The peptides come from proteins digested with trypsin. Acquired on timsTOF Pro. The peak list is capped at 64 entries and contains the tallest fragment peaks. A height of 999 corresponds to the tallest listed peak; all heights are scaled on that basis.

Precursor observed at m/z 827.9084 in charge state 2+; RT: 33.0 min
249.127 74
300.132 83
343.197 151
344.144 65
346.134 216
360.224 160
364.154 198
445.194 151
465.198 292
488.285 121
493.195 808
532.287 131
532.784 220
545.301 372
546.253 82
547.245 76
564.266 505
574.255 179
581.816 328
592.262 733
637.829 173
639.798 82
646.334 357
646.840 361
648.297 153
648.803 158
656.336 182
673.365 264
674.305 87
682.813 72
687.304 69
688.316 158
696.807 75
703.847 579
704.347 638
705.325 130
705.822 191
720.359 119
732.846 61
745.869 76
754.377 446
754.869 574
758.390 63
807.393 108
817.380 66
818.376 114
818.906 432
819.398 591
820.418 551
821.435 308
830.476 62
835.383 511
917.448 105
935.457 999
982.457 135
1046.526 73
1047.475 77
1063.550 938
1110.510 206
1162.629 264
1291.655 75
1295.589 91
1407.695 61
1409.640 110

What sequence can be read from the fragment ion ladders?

The precursor appears at m/z 827.9084 with charge 2+; its neutral mass is 1653.802 Da.

y-ion ladder, read starting at the C-terminus, from H2O plus a proton (19.018):
y? 360.224: +341.206 = a gap of unknown composition
y? 488.285: +128.061 = Q
y? 545.301: +57.016 = G
y? 673.365: +128.064 = Q
y? 820.418: +147.053 = F
y? 935.457: +115.039 = D
y? 1063.550: +128.093 = K
y? 1162.629: +99.079 = V
y? 1291.655: +129.026 = E
Step from the final y ion to the whole peptide (MH+): 363.15 = a gap of unknown composition

b-ion series, N-terminus onward, starting at 1.007 (a proton):
b2 249.127: +248.120 = a gap (could be F + T, in either order)
b3 364.154: +115.027 = D
b4 493.195: +129.041 = E
b5 592.262: +99.067 = V
b6 720.359: +128.097 = K
b7 835.383: +115.024 = D
b8 982.457: +147.074 = F
b9 1110.510: +128.053 = Q
b11 1295.589: +185.079 = a gap (could be A + N, or G + Q, in either order)
b12 1409.640: +114.051 = N
What remains between the final b ion and the whole peptide (MH+, less water)? 227.16 = a gap (could be K + V, in either order)

That gives <248.120>DEVKDFQGQN<227.16>; these steps do not settle the rest.

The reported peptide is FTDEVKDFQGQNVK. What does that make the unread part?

248.120 Da is FT, whose residues add up to 248.116.
227.16 Da is VK, whose residues add up to 227.163.
The whole peptide comes to 1653.800 Da, against 1653.802 measured.

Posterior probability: 0.99
Peaks accounted for: 249.127 [b2+], 300.132 [int GQN], 343.197 [y3-NH3+], 344.144 [int DEV], 346.134 [b3-H2O+], 360.224 [y3+], 364.154 [b3+], 445.194 [int TDEV], 465.198 [a4+], 488.285 [y4+], 493.195 [b4+], 532.287 [y9++], 545.301 [y5+], 547.245 [b9-NH3++], 564.266 [a5+], 574.255 [b5-H2O+], 581.816 [y10++], 592.262 [b5+], 637.829 [y11-NH3++], 639.798 [b11-NH3++], 646.334 [y11++], 646.840 [y11++ isotope], 648.297 [b11++], 648.803 [b11++ isotope], 656.336 [y6-NH3+], 673.365 [y6+], 696.807 [b12-NH3++], 703.847 [y12++], 704.347 [y12++ isotope], 705.325 [b12++], 705.822 [b12++ isotope], 720.359 [b6+], 745.869 [y13-NH3++], 754.377 [y13++], 754.869 [b13++], 807.393 [a7+], 817.380 [b7-H2O+], 818.906 [parent-H2O++], 819.398 [parent-NH3++], 820.418 [y7+], 835.383 [b7+], 917.448 [y8-H2O+], 935.457 [y8+], 982.457 [b8+], 1046.526 [y9-NH3+], 1063.550 [y9+], 1110.510 [b9+], 1162.629 [y10+], 1291.655 [y11+], 1295.589 [b11+], 1409.640 [b12+]